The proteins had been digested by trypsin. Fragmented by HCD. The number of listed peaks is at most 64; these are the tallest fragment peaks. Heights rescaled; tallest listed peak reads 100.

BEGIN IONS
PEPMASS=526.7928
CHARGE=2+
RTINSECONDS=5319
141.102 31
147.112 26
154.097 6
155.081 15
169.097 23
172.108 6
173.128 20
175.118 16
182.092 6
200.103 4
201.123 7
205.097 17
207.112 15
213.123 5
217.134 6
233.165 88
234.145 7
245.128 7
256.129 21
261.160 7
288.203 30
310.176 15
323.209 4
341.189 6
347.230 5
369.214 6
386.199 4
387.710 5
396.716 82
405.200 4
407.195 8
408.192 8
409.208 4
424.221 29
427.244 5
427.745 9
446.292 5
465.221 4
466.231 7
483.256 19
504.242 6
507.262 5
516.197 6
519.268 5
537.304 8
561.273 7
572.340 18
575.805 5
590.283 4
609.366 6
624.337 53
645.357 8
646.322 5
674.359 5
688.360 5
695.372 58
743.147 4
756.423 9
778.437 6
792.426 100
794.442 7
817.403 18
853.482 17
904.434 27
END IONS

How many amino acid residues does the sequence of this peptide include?
9 residues long.

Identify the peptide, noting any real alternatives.
FLPASLNYK
Match confidence: 99%

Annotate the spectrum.
y7 = 792.426, a2 = 233.165, y7^2+ = 396.716, y6 = 695.372, y5 = 624.337, internal PA-CO = 141.102, y3 = 424.221, y1 = 147.112, internal PA = 169.097, internal PAS = 256.129, internal SL-CO = 173.128, internal PASLN = 483.256, y2 = 310.176, y3-NH3 = 407.195, y4 = 537.304, b2 = 261.160, internal SL = 201.123, internal LPAS = 369.214, y7-H2O^2+ = 387.710, internal PASLNY = 646.322

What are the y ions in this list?
y1, y2, y3, y4, y5, y6 and y7.